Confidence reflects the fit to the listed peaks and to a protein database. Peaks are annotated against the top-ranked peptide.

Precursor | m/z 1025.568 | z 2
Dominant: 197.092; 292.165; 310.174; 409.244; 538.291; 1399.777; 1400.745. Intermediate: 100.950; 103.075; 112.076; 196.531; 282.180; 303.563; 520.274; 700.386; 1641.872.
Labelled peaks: {"a1": 112.076, "b2": 197.092, "a3": 282.180, "b3-H2O": 292.165, "b3": 310.174, "b4": 409.244, "b5-H2O": 520.274, "b5": 538.291, "y12^2": 700.386, "y12": 1399.777, "y14": 1641.872}
Peptide call: [+42.0106]-PGIVELPTLEELKVDEVK - 90%
PTMs: acetylation on the N-terminus; Molecular formula: C93H156N20O31; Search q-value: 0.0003; Source protein: NADH dehydrogenase [ubiquinone] 1 alpha subcomplex subunit 8 (NDUFA8, P51970); Protein positions: 2-19; Observed mass: 2049.121 Da; Stretches of unproven order: P1-G2, P7-K18

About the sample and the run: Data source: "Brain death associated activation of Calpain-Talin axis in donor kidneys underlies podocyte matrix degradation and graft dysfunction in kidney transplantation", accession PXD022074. Sample: Homo sapiens. The sample: run type: fraction series; material: kidney cortex biopsy, pooled; fraction: gel slice 20. Enzymatic digestion was performed using trypsin. The measurements were made on Q Exactive HF.